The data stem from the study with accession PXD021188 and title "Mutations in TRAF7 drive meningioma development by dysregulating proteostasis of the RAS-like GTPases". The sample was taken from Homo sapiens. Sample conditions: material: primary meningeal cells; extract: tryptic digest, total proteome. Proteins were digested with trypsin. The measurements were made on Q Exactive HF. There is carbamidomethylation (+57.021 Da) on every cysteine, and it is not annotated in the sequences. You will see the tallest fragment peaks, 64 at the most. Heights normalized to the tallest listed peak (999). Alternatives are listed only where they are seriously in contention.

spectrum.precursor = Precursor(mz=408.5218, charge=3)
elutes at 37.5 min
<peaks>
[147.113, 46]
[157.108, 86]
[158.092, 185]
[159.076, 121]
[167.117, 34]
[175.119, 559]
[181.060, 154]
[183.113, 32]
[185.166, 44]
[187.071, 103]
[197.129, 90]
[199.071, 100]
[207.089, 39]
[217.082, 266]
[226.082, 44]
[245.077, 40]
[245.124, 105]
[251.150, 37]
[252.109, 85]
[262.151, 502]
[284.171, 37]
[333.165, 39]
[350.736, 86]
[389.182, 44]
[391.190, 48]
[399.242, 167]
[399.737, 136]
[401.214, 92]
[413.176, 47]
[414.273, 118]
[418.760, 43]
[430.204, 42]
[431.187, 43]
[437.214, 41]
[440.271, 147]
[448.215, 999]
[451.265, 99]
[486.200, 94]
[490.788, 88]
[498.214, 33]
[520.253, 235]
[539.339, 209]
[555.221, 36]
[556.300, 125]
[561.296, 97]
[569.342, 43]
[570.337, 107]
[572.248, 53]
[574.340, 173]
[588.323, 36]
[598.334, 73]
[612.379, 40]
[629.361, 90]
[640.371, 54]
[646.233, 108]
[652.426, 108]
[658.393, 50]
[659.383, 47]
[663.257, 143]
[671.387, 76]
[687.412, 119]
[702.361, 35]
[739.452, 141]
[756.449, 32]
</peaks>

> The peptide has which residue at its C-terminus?
Arginine (R).

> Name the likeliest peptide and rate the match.
KMENCLGESR [99%]

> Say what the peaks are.
175.119 [y1+], 262.151 [y2+], 391.190 [y3+], 448.215 [y4+], 561.296 [y5+], 389.182 [b3+], 663.257 [b5+], 157.108 [y1-H2O+], 158.092 [y1-NH3+], 245.124 [y2-NH3+], 430.204 [y4-H2O+], 431.187 [y4-NH3+], 486.200 [b4-NH3+], 646.233 [b5-NH3+], 159.076 [int GE-CO], 187.071 [int GE], 199.071 [int ES-H2O], 217.082 [int ES]

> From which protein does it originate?
LIM domain and actin-binding protein 1 (LIMA1, Q9UHB6), residues 160 to 169.